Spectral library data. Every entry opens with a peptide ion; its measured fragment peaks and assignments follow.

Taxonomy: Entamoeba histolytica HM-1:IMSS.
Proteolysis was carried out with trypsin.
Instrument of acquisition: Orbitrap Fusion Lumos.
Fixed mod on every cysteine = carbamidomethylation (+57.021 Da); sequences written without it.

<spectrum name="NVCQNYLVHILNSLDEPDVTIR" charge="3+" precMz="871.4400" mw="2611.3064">
<mz_values>183.149 186.124 197.129 201.123 211.144 214.083 214.119 215.139 223.156 226.118 227.103 229.118 232.093 244.093 244.213 251.150 289.097 300.203 316.150 350.219 350.702 374.149 389.251 391.199 403.139 442.193 460.205 488.319 566.202 603.346 700.398 739.313 740.408 778.354 779.374 811.430 829.440 852.392 878.439 915.411 944.467 1028.497 1032.493 1047.559 1056.056 1057.553 1088.613 1096.488 1111.582 1120.083 1136.698 1141.584 1144.585 1191.591 1200.107 1200.607 1241.605 1255.128 1258.626 1354.689 1371.711 1484.793 1621.854 1720.918</mz_values>
<intensity_values>42 1000 57 48 38 48 254 42 60 38 85 41 92 42 177 60 147 160 53 82 47 112 86 47 70 39 51 254 60 39 488 48 48 54 42 152 325 39 45 111 356 105 170 44 45 134 38 195 52 39 41 46 186 69 137 243 82 45 339 70 357 166 219 90</intensity_values>
<ion>"" "a2" "int. TI-H2O" "int. SL" "" "" "b2" "int. TI" "int. HI-CO" "" "int. EP" "int. LD" "" "" "" "int. HI" "int. CQ" "" "int. SLD" "int. LVH" "y6++" "b3" "y3" "int. NYL" "int. CQN" "" "" "y4" "int. CQNY" "y5" "y6" "" "" "" "" "y14++" "y7" "" "" "" "y8" "" "" "" "y18++" "y9" "" "" "y19-NH3++" "y19++" "" "" "y10" "y20-NH3++" "y20++" "y20++ iso1" "b10" "" "y11" "b11" "y12" "y13" "y14" "y15"</ion>
</spectrum>
Estimated confidence: very strong, 99%

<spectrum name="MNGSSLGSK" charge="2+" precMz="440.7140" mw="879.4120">
<mz_values>101.071 102.055 104.053 110.071 114.103 129.102 130.086 136.076 147.113 149.074 172.072 175.119 181.061 195.077 201.070 201.087 212.103 221.145 226.118 229.064 234.144 240.098 241.082 244.214 246.091 246.156 247.108 258.146 270.192 291.166 300.203 311.165 312.120 367.281 372.226 384.699 397.292 399.191 404.251 408.196 409.255 413.225 430.750 431.255 434.229 434.563 473.276 484.261 491.283 500.738 508.797 509.299 530.791 531.292 547.318 578.316 617.321 618.359 621.324 635.335 714.345 732.350 749.377 766.297</mz_values>
<intensity_values>64 107 1000 91 33 122 41 92 103 50 32 142 38 55 153 34 60 59 36 101 77 62 43 175 87 34 36 32 52 164 235 81 31 77 47 44 36 39 102 41 41 42 32 33 83 35 32 45 151 44 41 45 40 41 35 60 33 36 61 392 53 258 398 41</intensity_values>
<ion>"" "" "imm(M)" "" "" "y1-H2O" "y1-NH3" "" "y1" "" "int. NG" "" "" "" "" "" "" "" "" "b2-NH3" "y2" "" "" "" "b2" "" "" "int. SLG" "" "y3" "" "" "" "" "" "" "" "" "y4" "" "" "" "" "" "" "" "y5-H2O" "" "y5" "" "" "" "" "" "" "y6" "y7-H2O" "" "" "y7" "" "y8-NH3" "y8" ""</ion>
</spectrum>
Estimated confidence: very strong, 99%

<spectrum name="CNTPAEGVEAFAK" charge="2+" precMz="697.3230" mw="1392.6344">
<mz_values>147.113 153.102 157.134 159.092 169.097 171.113 175.119 181.097 184.072 185.129 186.124 200.139 201.124 216.098 218.150 228.134 230.060 242.151 244.093 244.213 249.160 252.134 258.054 275.081 277.155 285.156 298.140 300.156 300.203 330.124 331.107 333.213 355.162 357.177 358.118 359.102 365.218 376.129 436.255 447.220 454.230 509.764 546.289 551.283 560.289 565.301 583.268 617.323 626.311 654.308 662.305 679.805 721.388 789.354 801.375 832.420 850.430 872.412 902.439 920.431 921.465 1003.480 1018.520 1119.569</mz_values>
<intensity_values>227 40 51 94 67 48 43 48 137 51 50 89 47 111 134 75 228 41 47 176 139 72 269 718 62 94 97 89 80 60 41 52 69 56 59 158 122 496 135 109 66 186 53 129 53 126 86 63 41 115 49 51 255 76 74 44 226 75 72 81 253 57 1000 170</intensity_values>
<ion>"y1" "" "" "" "int. PA" "" "" "" "" "" "" "y2-H2O" "y2-NH3" "int. NT" "y2" "" "" "" "" "" "" "" "b2-NH3" "b2" "" "" "int. PAE" "int. VEA" "" "" "" "" "int. PAEG" "int. AEGV" "b3-H2O" "b3-NH3" "y3" "b3" "y4" "" "int. PAEGV" "y10++" "" "y11-H2O++" "y11++" "y5" "int. PAEGVE" "" "" "" "" "" "y7" "" "" "y8-H2O" "y8" "" "" "" "y9" "" "y10" "y11"</ion>
</spectrum>
Estimated confidence: very strong, 99%

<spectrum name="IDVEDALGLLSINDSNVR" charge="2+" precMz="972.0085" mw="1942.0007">
<mz_values>157.133 171.113 175.119 187.108 201.124 215.103 229.118 242.150 244.214 245.076 274.188 298.103 300.155 313.222 316.114 328.185 342.202 344.146 357.177 383.193 388.229 399.225 411.188 415.181 429.198 457.232 459.172 475.263 512.199 514.249 526.208 528.267 530.210 544.225 554.246 572.253 581.293 590.287 598.276 615.298 625.285 640.317 643.293 682.305 700.314 704.331 711.357 795.388 813.398 817.415 827.416 904.448 926.478 1000.512 1017.531 1130.615 1170.609 1187.636 1245.707 1250.665 1300.721 1371.761 1486.784 1615.831</mz_values>
<intensity_values>21 46 64 25 47 45 156 37 27 35 30 24 50 24 70 57 27 95 25 40 24 23 44 60 54 38 66 190 26 25 24 56 171 40 52 67 30 41 33 42 34 22 178 22 70 236 56 26 112 160 22 636 45 32 578 209 49 1000 29 35 337 128 146 61</intensity_values>
<ion>"" "int. LG" "y1" "int. DV-CO" "a2" "int. DV" "b2" "int. ALG" "" "int. ED" "y2" "int. EDA-H2O" "int. DAL" "" "int. EDA" "b3" "" "int. DVE" "int. DALG" "" "y3" "" "" "int. VEDA" "int. EDAL" "b4" "int. DVED" "y4" "" "" "" "" "" "" "b5-H2O" "b5" "" "y5" "" "a6" "b6-H2O" "" "b6" "" "" "y6" "" "b8-H2O" "b8" "y7" "" "y8" "b9" "y9-NH3" "y9" "y10" "y11-NH3" "y11" "" "" "y12" "y13" "y14" "y15"</ion>
</spectrum>
Estimated confidence: very strong, 99%

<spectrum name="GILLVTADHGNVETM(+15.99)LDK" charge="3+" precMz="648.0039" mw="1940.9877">
<mz_values>156.077 157.133 159.076 171.113 173.092 175.119 185.165 199.108 199.181 201.087 201.123 207.113 213.160 227.176 235.108 239.175 244.213 262.140 283.144 284.197 300.203 310.152 312.662 375.224 397.281 428.177 503.737 534.788 542.784 548.274 549.287 570.627 580.275 592.317 623.306 637.787 673.306 691.831 695.308 715.392 723.830 732.360 741.364 752.347 764.362 764.856 773.364 797.907 814.919 827.473 829.906 850.454 854.445 886.447 914.450 958.483 985.543 1020.555 1022.481 1068.568 1084.557 1095.539 1159.542 1183.621</mz_values>
<intensity_values>98 133 147 906 151 189 259 107 656 240 154 212 126 439 190 198 507 384 184 1000 265 147 113 172 133 142 175 623 120 177 108 167 357 137 151 102 191 410 120 103 489 95 441 108 128 132 730 242 115 292 309 124 139 169 189 225 144 148 336 150 242 98 148 117</intensity_values>
<ion>"" "" "" "b2" "" "" "" "" "" "" "" "" "" "" "" "" "" "y2" "" "b3" "" "" "" "y3" "b4" "" "" "" "" "y10-CH4SO++" "" "" "y10++" "" "y5" "y11++" "y12++" "y13-CH4SO++" "" "" "y13++" "" "y14-CH4SO++" "y6" "y14-H2O++" "y14-NH3++" "y14++" "y15-CH4SO++" "" "" "y15++" "" "y16-CH4SO++" "y16++" "" "y9-CH4SO" "" "" "y9" "" "" "y10-CH4SO" "y10" ""</ion>
</spectrum>
Estimated confidence: very strong, 99%

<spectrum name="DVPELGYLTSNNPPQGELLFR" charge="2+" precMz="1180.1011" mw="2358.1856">
<mz_values>175.119 178.173 187.108 199.108 222.435 227.103 237.864 244.130 244.213 251.548 258.089 312.155 312.194 322.187 328.109 340.187 397.209 435.273 441.200 459.183 466.229 532.277 548.356 560.272 611.304 645.360 657.292 673.358 734.419 762.728 769.362 774.368 788.380 959.530 988.497 1003.195 1056.444 1056.583 1064.555 1072.489 1073.051 1089.528 1090.517 1093.554 1115.567 1170.632 1171.617 1198.841 1284.669 1369.670 1371.701 1414.624 1472.748 1542.320 1569.827 1585.828 1748.893 1749.883 1805.927 1902.995 1919.010</mz_values>
<intensity_values>146 36 44 75 38 349 36 46 90 40 40 38 42 64 37 219 95 50 47 38 60 97 97 97 58 97 47 68 102 39 41 68 48 217 40 39 70 1000 51 41 89 60 54 116 200 238 72 47 120 40 283 58 388 56 44 289 61 76 273 48 54</intensity_values>
<ion>"y1" "" "a2" "int. PE-CO" "" "int. PE" "" "" "" "" "" "b3" "" "y2" "" "int. PEL" "int. PELG" "y3" "b4" "" "" "" "y4" "int. PELGY" "b6" "" "" "int. PELGYL" "y6" "" "" "b7" "" "y8" "b9" "" "" "y9" "" "" "y19++" "" "" "" "" "y10" "" "" "y11" "" "y12" "" "y13" "" "" "y14" "y15" "y15 iso1" "y16" "" "y17"</ion>
</spectrum>
Estimated confidence: very strong, 99%